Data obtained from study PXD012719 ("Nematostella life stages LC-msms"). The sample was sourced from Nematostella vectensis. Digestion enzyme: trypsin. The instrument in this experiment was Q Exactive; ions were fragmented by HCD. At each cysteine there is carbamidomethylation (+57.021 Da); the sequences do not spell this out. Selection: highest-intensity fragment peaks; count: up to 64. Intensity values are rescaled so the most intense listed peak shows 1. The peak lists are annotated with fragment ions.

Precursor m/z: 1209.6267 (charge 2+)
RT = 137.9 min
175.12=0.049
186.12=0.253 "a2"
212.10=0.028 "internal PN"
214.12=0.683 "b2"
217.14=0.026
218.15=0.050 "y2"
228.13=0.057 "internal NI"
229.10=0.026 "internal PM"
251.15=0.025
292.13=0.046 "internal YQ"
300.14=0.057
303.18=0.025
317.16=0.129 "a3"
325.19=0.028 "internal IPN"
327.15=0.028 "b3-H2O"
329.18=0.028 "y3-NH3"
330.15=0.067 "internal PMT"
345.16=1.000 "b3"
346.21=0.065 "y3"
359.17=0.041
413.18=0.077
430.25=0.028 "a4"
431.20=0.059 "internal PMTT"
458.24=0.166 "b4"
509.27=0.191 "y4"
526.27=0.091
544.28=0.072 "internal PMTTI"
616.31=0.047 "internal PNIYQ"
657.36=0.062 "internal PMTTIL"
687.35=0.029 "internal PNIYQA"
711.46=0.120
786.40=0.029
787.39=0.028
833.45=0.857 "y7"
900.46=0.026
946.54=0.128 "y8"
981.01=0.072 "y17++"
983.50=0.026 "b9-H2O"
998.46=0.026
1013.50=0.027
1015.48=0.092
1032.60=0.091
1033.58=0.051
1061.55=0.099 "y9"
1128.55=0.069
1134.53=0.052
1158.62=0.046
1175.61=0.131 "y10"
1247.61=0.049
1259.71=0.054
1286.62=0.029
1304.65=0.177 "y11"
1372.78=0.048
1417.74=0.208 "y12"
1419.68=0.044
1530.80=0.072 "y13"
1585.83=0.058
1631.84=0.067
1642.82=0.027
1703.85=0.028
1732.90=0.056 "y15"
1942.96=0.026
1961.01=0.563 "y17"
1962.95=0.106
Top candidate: NVMIPMTTILENDIPNIYQAK
Confidence: 0.99
Not ruled out: none
Mods: none
Elemental formula: C107H176N26O33S2
Calculated monoisotopic mass: 2417.2335 Da
Precursor mass error: +2.2 ppm
Cleavages seen: 14 of 20
From protein: Rho GTPase-activating protein 44 (NEMVEDRAFT_v1g159777, A7RKJ0)
Position in protein: 118-138
Neutral mass: 2417.239 Da
Residues the ladder does not order: N1-V2, P5-M6, P15-I17, A20-K21